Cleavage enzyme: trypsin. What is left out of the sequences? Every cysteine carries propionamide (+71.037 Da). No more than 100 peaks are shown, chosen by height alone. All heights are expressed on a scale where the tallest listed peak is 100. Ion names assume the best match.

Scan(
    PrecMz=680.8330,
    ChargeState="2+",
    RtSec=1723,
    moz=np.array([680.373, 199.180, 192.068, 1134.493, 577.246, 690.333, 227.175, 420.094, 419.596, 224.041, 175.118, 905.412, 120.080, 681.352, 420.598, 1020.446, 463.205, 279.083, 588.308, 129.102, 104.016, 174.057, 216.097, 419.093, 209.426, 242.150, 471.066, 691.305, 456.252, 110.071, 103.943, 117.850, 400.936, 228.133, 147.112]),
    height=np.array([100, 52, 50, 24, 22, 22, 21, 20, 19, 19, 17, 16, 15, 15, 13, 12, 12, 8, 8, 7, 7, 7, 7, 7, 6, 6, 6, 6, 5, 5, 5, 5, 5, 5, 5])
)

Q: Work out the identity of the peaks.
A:
175.118  y(1)
199.180  a(2)
216.097  int SQ
227.175  b(2)
228.133  int LN
242.150  int QL
456.252  b(4)
463.205  y(3)
577.246  y(4)
690.333  y(5)
905.412  y(7)
1020.446  y(8)
1134.493  y(9)

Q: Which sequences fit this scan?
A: LLNDSQLNNCR, very strong, 99%

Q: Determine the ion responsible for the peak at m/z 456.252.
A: The identity of the m/z 456.252 peak is b(4): the first 4 residues (LLND), charge 1+.

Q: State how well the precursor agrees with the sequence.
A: Against the calculated m/z of 680.8355, the error is -3.7 ppm.

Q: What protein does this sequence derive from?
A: E3 ubiquitin-protein ligase UHRF1 (Uhrf1, Q8VDF2), residues 257 to 267.

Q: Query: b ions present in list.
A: b2 and b4.